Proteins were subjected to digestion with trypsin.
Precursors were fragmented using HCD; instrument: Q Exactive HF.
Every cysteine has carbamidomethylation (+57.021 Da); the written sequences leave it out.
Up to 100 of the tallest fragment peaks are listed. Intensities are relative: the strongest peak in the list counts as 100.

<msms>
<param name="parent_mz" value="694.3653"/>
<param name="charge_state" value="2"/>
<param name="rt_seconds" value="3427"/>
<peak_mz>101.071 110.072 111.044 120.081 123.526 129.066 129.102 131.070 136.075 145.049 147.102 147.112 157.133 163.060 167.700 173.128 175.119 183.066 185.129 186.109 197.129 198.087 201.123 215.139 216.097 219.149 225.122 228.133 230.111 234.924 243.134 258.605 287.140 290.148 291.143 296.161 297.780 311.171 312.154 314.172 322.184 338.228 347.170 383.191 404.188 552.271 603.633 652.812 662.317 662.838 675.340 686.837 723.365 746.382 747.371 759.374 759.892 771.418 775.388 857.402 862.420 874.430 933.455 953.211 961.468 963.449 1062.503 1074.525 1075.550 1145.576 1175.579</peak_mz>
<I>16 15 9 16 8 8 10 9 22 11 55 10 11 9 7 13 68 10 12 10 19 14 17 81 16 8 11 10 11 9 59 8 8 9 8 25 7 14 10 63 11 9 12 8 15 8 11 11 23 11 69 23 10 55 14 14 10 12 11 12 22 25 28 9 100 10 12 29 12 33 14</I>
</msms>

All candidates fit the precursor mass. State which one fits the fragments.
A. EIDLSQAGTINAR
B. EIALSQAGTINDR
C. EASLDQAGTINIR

Option B: EIALSQAGTINDR.

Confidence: near certain, 99%
Annotation: {"175.119": "y1 +R", "290.148": "y2 +D", "404.188": "y3 +N", "675.340": "y6 +GTI", "746.382": "y7 +A", "874.430": "y8 +Q", "961.468": "y9 +S", "1145.576": "y11 +AL", "243.134": "b2 +EI", "314.172": "b3 +A", "857.402": "y8-NH3", "225.122": "b2-H2O", "296.161": "b3-H2O", "215.139": "a2", "129.066": "int. AG", "157.133": "int. IA-CO", "173.128": "int. LS-CO", "185.129": "int. IA", "198.087": "int. SQ-H2O", "201.123": "int. LS", "216.097": "int. SQ", "228.133": "int. IN", "230.111": "int. AGT", "101.071": "imm(Q)"}